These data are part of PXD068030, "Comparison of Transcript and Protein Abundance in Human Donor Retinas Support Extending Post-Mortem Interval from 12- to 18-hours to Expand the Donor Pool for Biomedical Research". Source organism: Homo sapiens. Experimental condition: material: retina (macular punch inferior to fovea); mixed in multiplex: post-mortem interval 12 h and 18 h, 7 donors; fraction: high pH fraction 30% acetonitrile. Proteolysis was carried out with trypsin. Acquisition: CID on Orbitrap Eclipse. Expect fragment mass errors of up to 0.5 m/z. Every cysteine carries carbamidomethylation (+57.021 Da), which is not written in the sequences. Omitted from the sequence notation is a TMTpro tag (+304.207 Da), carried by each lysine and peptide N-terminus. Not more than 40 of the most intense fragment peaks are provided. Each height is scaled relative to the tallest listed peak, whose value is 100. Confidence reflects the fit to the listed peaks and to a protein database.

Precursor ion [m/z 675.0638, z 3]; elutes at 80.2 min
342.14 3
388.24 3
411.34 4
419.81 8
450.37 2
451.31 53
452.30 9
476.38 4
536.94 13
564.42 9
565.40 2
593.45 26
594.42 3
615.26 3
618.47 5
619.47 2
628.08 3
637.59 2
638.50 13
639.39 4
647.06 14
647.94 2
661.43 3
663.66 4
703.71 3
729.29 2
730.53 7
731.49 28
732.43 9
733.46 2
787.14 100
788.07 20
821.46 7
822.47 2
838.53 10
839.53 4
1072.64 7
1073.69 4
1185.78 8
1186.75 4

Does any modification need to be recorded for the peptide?
No modifications to list.

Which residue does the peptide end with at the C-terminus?
K (lysine).

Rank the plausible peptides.
1) LTVLPDEICNLK, probability 99%

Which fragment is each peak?
y1 +K 451.31
y2 +L 564.42
y4 +CN 838.53
y4++ 419.81
y5++ +I 476.38
y8++ +PDE 647.06
b3 +LTV 618.47
b4 +L 731.49
b7 +PDE 1072.64
b7++ 536.94
b8 +I 1185.78
b8++ 593.45
b10++ +CN 730.53
b11++ +L 787.14
y3-NH3 661.43
y4-NH3 821.46
y1 isotope 452.30
y2 isotope 565.40
b3 isotope 619.47
b4 isotope 732.43
y4-NH3 isotope 822.47
y4 isotope 839.53
b7 isotope 1073.69
b8 isotope 1186.75

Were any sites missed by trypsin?
Missed cleavages: none.